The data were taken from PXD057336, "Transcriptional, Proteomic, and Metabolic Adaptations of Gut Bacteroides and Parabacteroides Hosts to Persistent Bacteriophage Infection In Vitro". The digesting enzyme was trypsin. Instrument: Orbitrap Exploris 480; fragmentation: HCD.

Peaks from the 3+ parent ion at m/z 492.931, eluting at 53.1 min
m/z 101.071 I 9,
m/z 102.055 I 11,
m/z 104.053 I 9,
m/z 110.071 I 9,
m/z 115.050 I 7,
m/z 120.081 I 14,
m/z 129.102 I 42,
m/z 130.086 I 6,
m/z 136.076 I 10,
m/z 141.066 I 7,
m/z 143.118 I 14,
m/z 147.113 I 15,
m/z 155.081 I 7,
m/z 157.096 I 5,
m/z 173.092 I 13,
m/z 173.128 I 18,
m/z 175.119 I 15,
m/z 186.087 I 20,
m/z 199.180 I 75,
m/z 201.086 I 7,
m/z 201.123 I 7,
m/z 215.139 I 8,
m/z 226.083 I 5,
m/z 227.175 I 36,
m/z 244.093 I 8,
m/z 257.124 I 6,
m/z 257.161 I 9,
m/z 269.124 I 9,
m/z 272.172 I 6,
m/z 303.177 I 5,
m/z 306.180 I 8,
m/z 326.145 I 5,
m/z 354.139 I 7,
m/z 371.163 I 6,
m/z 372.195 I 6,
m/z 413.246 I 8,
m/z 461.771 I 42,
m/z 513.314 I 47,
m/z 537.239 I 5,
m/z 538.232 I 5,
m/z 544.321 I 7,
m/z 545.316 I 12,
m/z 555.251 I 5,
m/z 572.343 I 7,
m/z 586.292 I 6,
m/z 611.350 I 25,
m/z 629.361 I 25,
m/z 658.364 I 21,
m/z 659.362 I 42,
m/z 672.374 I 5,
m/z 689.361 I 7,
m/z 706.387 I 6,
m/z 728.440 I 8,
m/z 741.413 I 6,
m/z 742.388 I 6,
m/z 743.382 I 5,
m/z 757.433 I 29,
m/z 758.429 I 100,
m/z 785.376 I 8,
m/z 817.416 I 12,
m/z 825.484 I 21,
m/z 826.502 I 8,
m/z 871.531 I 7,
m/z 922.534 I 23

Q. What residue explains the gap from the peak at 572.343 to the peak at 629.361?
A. The observed gap, 57.018, agrees with the residue mass of glycine (G), 57.021.

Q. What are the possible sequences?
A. GGAANPSPPVGPALGSK
Estimated confidence: 0.99

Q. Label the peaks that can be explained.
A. 461.771 is y10++, 129.102 is y1-H2O, 629.361 is y7, 611.350 is y7-H2O, 922.534 is y10, 825.484 is y9, 186.087 is b3, 147.113 is y1, 306.180 is y7-H2O++, 413.246 is y9++, 572.343 is y6, 354.139 is b5-NH3, 115.050 is b2, 257.124 is b4, 130.086 is y1-NH3, 371.163 is b5, 555.251 is b7, 537.239 is b7-H2O

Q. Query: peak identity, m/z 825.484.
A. m/z 825.484: y9, the last 9 residues (PVGPALGSK), charge 1+.

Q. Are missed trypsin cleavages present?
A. No missed sites.